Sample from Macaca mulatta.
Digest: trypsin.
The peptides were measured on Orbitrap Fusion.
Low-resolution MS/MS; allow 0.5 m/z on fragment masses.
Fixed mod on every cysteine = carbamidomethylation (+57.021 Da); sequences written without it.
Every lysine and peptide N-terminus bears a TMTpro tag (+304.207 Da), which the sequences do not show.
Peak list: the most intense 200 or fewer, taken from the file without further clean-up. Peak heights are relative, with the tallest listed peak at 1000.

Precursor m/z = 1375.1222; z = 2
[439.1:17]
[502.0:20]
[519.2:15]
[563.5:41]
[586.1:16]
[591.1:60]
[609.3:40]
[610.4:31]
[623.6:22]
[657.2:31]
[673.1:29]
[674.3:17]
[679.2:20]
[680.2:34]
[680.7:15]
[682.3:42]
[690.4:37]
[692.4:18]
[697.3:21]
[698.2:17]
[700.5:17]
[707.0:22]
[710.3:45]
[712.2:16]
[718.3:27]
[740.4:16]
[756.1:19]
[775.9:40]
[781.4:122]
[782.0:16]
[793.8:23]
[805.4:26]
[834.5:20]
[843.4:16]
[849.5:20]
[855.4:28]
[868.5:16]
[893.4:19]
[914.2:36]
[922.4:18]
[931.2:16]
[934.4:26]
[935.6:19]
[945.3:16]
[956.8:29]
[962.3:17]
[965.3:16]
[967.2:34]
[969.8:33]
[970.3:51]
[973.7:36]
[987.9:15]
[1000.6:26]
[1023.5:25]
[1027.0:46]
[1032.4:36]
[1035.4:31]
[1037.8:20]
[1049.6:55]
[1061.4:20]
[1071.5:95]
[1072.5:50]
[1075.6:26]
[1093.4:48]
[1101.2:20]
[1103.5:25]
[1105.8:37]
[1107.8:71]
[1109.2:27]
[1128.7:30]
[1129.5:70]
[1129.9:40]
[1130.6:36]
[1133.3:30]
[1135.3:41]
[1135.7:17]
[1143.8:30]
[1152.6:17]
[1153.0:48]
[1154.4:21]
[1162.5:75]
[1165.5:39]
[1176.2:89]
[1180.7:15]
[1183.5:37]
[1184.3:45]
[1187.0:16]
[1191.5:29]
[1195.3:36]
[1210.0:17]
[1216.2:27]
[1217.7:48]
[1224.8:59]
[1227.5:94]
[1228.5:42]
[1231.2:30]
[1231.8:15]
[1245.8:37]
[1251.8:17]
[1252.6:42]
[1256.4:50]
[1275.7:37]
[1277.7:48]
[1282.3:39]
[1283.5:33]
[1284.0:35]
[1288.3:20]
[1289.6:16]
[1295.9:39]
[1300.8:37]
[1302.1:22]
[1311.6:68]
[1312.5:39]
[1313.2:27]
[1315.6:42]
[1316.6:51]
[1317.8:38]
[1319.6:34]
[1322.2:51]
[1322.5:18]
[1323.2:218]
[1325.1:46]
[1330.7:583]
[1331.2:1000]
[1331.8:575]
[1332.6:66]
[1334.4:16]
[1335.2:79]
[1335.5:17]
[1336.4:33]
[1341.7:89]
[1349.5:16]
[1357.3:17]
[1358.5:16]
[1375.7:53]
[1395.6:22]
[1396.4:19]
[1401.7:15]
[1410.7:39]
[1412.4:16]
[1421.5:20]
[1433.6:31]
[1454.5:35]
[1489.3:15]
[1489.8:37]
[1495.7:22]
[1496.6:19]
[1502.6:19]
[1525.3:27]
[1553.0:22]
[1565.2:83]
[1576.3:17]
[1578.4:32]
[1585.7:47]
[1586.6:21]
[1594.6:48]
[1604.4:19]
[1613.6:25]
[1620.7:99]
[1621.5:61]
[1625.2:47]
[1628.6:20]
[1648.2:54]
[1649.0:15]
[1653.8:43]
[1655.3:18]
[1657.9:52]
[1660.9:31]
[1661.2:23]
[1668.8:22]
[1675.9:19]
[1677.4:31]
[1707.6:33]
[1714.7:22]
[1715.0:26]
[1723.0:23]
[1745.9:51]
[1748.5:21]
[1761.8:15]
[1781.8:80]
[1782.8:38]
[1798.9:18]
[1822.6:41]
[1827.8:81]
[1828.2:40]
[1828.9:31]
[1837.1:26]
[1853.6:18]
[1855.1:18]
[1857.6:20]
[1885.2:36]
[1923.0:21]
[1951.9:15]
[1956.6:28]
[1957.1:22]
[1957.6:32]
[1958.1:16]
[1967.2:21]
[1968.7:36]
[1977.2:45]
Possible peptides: {"EEFASTCPDDEEIELAYEQVA": 0.90}
Modified residues: only the fixed ones; Elemental formula: C112[13C]7H178N24[15N]2O46S; Mass error: +0.5 ppm; Bond coverage: 8 of 20; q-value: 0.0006
Peaks accounted for: 609.3: y5, 1620.7: y14, 710.3: b3, 781.4: b4, 1129.5: b7, 1341.7: b9, 1585.7: b11, 1714.7: b12, 1827.8: b13, 1275.7: y11-H2O, 1586.6: b11 iso1, 1621.5: y14 iso1